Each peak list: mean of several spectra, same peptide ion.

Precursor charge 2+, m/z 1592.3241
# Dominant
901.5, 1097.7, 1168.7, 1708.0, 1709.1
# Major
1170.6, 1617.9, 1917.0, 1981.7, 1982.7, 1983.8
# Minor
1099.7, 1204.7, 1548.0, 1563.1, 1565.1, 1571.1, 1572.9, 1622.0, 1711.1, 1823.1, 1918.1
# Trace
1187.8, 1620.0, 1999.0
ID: [+304.2054]-GPTSDGDLGVC[+57.0215]ISAPGGAVAPVPTWTLQR
Match confidence: 0.60
Other possibilities: -
Identified fragments:
- y9, 1097.7
- y10, 1168.7
- y7, 901.5
- y17 isotope, 1709.1
- y17, 1708.0
- b18, 1917.0
- b18 isotope, 1918.1
- b19-NH3, 1999.0

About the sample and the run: Sampled organism(s): Arabidopsis thaliana. The experiment used CID for fragmentation. Fragment m/z values are accurate only to about 0.5.